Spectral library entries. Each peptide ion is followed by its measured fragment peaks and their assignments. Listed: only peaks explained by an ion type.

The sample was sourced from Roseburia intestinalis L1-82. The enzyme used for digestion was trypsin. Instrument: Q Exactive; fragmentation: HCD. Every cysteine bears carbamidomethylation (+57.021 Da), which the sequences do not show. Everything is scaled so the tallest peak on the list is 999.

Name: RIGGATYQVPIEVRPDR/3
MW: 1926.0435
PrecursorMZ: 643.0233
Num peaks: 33
136.076 789 immonium Y
157.108 120 y(1)-18
175.119 999 y(1)
183.149 302 internal PI-28
211.144 99 internal PI
292.129 120 internal YQ
321.687 780 y(5)(2+)
351.190 153 b(7)-18(2+)
360.195 80 b(7)(2+)
387.198 195 y(3)
455.272 90 b(5)
482.764 106 y(8)-17(2+)
491.277 646 y(8)(2+)
538.309 145 b(6)-18
556.319 455 b(6)
637.347 363 precursor-17(3+)
637.680 504 precursor-17(3+) iso1
691.387 80 a(7)
719.381 329 b(7)
754.382 109 y(6)-17
770.932 94 b(14)(2+)
819.446 126 a(8)
847.441 616 b(8)
868.463 91 b(16)-17(2+)
876.972 375 b(16)(2+)
877.473 481 b(16)(2+) iso1
885.975 186 y(16)(2+)
918.515 323 a(9)
946.512 266 b(9)
963.537 208 y(8)-18
964.525 410 y(8)-17
981.545 250 y(8)
1285.682 157 b(12)
Confidence: confident

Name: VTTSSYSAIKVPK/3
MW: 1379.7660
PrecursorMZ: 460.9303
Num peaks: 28
129.102 586 y(1)-18
130.086 310 y(1)-17
136.076 486 immonium Y
147.113 218 y(1)
161.092 236 internal TS-28
171.076 148 internal TS-18
173.128 807 a(2)
175.108 228 internal TT-28
183.113 143 b(2)-18
185.092 133 internal TT-18
189.087 181 internal TS
201.123 371 b(2)
203.102 164 internal TT
223.107 234 internal SY-28
226.155 202 y(2)-18
242.186 94 internal IK
244.165 999 y(2)
251.102 92 internal SY
343.234 178 y(3)
471.329 148 y(4)
496.792 101 y(9)(2+)
540.308 143 y(10)(2+)
584.413 92 y(5)
590.832 93 y(11)(2+)
655.449 123 y(6)
742.481 270 y(7)
905.544 105 y(8)
992.576 98 y(9)
Confidence: confident

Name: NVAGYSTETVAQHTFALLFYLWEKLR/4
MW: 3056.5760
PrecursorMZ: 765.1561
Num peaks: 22
214.118 999 b(2)
221.092 154 internal GY
227.175 181 internal LL
268.129 112 b(3)-17
285.156 424 b(3)
292.129 180 internal AGY
308.123 116 internal GYS
416.298 229 y(3)
545.339 313 y(4)
577.822 155 y(8)(2+)
731.418 707 y(5)
844.505 461 y(6)
1007.568 542 y(7)
1018.556 115 y(16)(2+)
1019.059 232 y(16)(2+) iso1
1118.619 135 y(18)(2+)
1154.635 550 y(8)
1267.716 421 y(9)
1380.801 207 y(10)
1451.838 187 y(11)
1598.908 239 y(12)
1699.957 263 y(13)
Confidence: confident

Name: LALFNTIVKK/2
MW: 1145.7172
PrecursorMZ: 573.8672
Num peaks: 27
84.081 173 immonium K-17
86.097 999 immonium L/I
120.081 221 immonium F
129.102 267 y(1)-18
130.086 66 y(1)-17
147.113 119 y(1)
157.133 329 a(2)
185.128 341 b(2)
216.098 30 internal NT
228.171 38 internal VK
233.164 86 internal LF-28
261.159 36 internal LF
275.207 85 y(2)
298.212 49 b(3)
329.182 31 internal NTI
363.165 27 internal FNT
374.276 59 y(3)
425.263 44 y(7)(2+)
476.250 32 internal LFNT
481.805 71 y(8)(2+)
487.361 23 y(4)
517.323 46 y(9)(2+)
588.408 32 y(5)
702.450 125 y(6)
849.518 156 y(7)
962.602 100 y(8)
1033.638 28 y(9)
Confidence: confident

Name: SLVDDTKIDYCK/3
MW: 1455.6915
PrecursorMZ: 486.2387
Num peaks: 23
129.102 344 y(1)-18
130.086 60 y(1)-17
133.043 48 immonium C(cam)
136.076 89 immonium Y
147.113 95 y(1)
173.128 999 a(2)
183.113 22 b(2)-18
187.107 42 internal VD-28
201.123 190 b(2)
215.102 52 internal VD
230.150 36 internal TK
307.143 73 y(2)
330.129 30 internal VDD
413.709 24 y(6)(2+)
464.234 58 y(7)(2+)
470.206 77 y(3)
521.747 40 y(8)(2+)
579.261 96 y(9)(2+)
585.233 68 y(4)
628.794 81 y(10)(2+)
698.316 99 y(5)
826.412 41 y(6)
1042.486 23 y(8)
Confidence: confident